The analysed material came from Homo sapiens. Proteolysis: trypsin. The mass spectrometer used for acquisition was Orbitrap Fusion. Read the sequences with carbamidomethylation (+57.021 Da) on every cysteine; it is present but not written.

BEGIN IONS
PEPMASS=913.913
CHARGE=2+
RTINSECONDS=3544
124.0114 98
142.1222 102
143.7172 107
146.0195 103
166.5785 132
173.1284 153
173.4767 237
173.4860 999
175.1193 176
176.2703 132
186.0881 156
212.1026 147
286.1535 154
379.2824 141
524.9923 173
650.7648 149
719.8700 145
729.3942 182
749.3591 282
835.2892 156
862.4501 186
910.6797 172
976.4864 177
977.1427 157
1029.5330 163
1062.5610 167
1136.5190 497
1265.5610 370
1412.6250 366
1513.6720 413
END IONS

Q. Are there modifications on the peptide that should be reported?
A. The answer is no.

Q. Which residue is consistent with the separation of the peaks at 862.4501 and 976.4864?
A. The separation is 114.0363, consistent with asparagine (N) at residue mass 114.0429.

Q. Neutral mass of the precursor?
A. 1825.811 Da, found by subtracting 1.00728 from the m/z and multiplying the difference by 2.

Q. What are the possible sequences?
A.
1) GGAGATFECNICLETAR: near certain

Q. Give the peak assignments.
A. y9 at 1136.52; y12 at 1513.67; y10 at 1265.56; y11 at 1412.63; y6 at 749.36; y7 at 862.45; y8 at 976.49; y1 at 175.12; b3 at 186.09

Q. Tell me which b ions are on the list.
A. b3.

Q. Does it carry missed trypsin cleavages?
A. Zero missed sites.

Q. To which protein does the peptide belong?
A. E3 ubiquitin-protein ligase RNF5 (RNF5, Q99942), residues 19 to 35.